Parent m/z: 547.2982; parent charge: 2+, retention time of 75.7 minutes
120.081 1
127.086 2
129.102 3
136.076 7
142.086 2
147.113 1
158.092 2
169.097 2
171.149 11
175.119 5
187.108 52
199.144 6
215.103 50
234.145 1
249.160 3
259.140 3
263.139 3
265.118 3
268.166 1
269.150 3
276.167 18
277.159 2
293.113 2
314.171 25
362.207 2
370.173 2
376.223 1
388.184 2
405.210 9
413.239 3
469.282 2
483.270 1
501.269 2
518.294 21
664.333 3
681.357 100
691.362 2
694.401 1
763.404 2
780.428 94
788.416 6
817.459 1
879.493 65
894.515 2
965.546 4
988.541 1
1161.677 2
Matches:
#1 DVVVYLETR, secure, 99%
Chemical formula: C49H80N12O16; Calculated monoisotopic mass: 1092.5815 Da; Mass error: +0.3 ppm; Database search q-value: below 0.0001; Measured neutral mass: 1092.582 Da
Peak assignments: 175.119 -> y1; 276.167 -> y2; 405.210 -> y3; 518.294 -> y4; 681.357 -> y5; 780.428 -> y6; 879.493 -> y7; 215.103 -> b2; 314.171 -> b3; 413.239 -> b4; 158.092 -> y1-NH3; 259.140 -> y2-NH3; 388.184 -> y3-NH3; 501.269 -> y4-NH3; 664.333 -> y5-NH3; 763.404 -> y6-NH3; 187.108 -> a2; 171.149 -> int(VV-CO); 199.144 -> int(VV); 263.139 -> int(VY); 362.207 -> int(VVY); 376.223 -> int(VYL); 136.076 -> immonium Y

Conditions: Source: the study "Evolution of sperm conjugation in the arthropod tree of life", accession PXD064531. Recorded for this sample: organism: Cuerna striata; material: spermatostyles (pooled from several males); extract: SDS-PAGE gel slice, in-gel tryptic digest; fraction: gel slice 2. Peptides were generated by digestion with trypsin. These spectra were measured on Orbitrap Fusion Lumos.